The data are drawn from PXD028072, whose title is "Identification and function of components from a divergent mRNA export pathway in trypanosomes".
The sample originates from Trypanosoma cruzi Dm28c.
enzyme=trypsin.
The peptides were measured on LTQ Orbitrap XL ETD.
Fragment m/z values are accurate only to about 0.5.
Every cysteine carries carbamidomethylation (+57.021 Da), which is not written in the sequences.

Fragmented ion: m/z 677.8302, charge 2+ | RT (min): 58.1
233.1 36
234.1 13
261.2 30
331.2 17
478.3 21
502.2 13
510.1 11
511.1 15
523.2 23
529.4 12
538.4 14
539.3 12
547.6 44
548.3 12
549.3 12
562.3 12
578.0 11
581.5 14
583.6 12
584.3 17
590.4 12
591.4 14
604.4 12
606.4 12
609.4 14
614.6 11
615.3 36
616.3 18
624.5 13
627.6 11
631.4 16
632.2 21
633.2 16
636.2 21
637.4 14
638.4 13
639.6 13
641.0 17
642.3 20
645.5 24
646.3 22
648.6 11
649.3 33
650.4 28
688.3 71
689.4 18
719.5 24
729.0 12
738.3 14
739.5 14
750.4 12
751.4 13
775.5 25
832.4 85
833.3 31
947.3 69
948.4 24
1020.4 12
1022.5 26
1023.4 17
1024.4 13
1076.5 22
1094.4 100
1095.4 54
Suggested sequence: FLFDGSPIDESK
Probability: 0.99
Modified residues: none
Molecular formula: C62H91N13O21
Mass error: +0.4 ppm
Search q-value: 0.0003
Stretches of unproven order: D9-E10, S11-K12
Assignments:
- a2, 233.1
- y2, 234.1
- b2, 261.2
- y4, 478.3
- b4, 523.2
- y10++, 547.6
- b5-H2O, 562.3
- y5, 591.4
- y11++, 604.4
- b6-H2O, 649.3
- y6, 688.3
- y6 13C, 689.4
- y7, 775.5
- y8, 832.4
- y8 13C, 833.3
- y9, 947.3
- y9 13C, 948.4
- y10-H2O, 1076.5
- y10, 1094.4
- y10 13C, 1095.4